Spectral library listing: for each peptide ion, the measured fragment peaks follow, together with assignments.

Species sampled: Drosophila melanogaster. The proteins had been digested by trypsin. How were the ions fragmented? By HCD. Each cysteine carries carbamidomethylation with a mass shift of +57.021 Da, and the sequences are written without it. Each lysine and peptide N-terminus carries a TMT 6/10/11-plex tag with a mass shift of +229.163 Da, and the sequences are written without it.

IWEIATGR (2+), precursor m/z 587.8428
110.072	7	?
112.087	13	imm. R-NH3
115.087	6	?
116.071	7	?
120.081	9	?
136.076	6	?
158.093	26	y1-NH3+
159.092	19	imm. W
173.150	6	?
175.119	42	y1+
186.153	6	?
188.160	5	?
215.114	10	y2-NH3+
230.171	100	intact tag
232.141	7	y2+
301.245	6	?
315.260	24	a1+
316.130	22	int(WE)
316.162	7	y3-NH3+
343.255	32	b1+
404.226	8	y4+
407.160	6	?
429.215	7	int(WEI)
517.310	21	y5+
529.336	13	b2+
545.342	10	?
630.342	10	?
630.386	6	a3+
646.354	10	y6+
658.378	56	b3+
671.432	5	?
771.462	22	b4+
832.433	34	y7+
842.500	13	b5+
945.519	9	?
1002.539	8	?
1016.555	14	?
1017.556	23	?
1019.565	26	?
1020.562	37	?
Estimated confidence: 99%

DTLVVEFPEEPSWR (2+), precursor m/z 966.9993
102.055	26	imm. E
106.123	52	?
120.081	35	imm. F
120.744	39	?
120.748	31	?
138.604	26	?
138.610	41	?
138.614	29	?
140.913	28	?
158.092	46	y1-NH3+
159.092	58	imm. W
160.751	29	?
160.755	35	?
175.119	79	y1+
176.160	30	?
187.806	31	?
188.661	25	?
213.755	97	?
217.134	33	?
230.170	90	intact tag
246.124	29	?
301.982	26	?
344.171	34	y2-NH3+
345.197	77	b1+
356.145	41	int(PEE)
431.203	26	y3-NH3+
446.245	100	b2+
531.334	63	a3+
545.282	89	y4+
554.439	27	?
559.329	92	b3+
620.694	25	?
651.143	29	?
658.397	93	b4+
686.406	30	?
811.561	25	?
971.328	26	?
1047.486	32	y8+
1135.127	28	?
1931.949	27	?
Estimated confidence: 99%

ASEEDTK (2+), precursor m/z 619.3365
106.119	6	?
106.121	12	?
106.124	6	?
108.092	6	?
120.742	8	?
120.746	6	?
138.607	8	?
138.611	6	?
160.752	8	?
173.150	6	?
176.160	9	?
186.153	11	?
188.160	14	?
212.078	11	?
212.089	23	?
212.095	31	?
224.522	7	?
230.170	100	intact tag
230.177	10	?
248.181	6	?
271.684	6	?
273.212	18	a1+
301.207	11	b1+
301.982	6	?
335.929	6	?
345.197	8	?
376.276	8	y1+
388.240	9	b2+
445.189	6	?
477.323	20	y2+
489.286	8	a3+
517.282	11	b3+
586.800	6	?
646.324	7	b4+
761.352	15	b5+
903.734	6	?
975.127	6	?
1062.526	6	?
1095.570	6	?
1260.945	6	?
Estimated confidence: 99%

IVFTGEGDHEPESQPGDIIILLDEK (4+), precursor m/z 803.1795
110.072	99	imm. H
120.081	100	imm. F
136.076	75	?
147.113	21	?
158.093	22	?
159.092	29	?
159.113	25	?
173.129	25	?
175.119	69	?
187.072	16	int(GE)
199.181	19	?
201.124	27	?
227.854	19	?
230.170	92	intact tag
270.109	69	int(PGD)
343.255	31	b1+
376.276	60	y1+
418.746	18	?
442.194	18	int(PESQ)
442.324	20	b2+
505.320	52	y2+
593.310	28	b9++
620.347	74	y3+
657.831	55	b10++
699.425	30	?
733.432	55	y4+
770.878	27	b12++
836.485	20	?
837.490	22	?
846.516	22	y5+
869.420	64	b14-H2O++
878.425	67	b14++
955.569	21	?
957.576	18	?
959.601	20	y6+
1012.977	66	b17++
1048.554	21	b8+
1069.520	18	b18++
1314.658	45	b10+
1446.782	19	?
Estimated confidence: 99%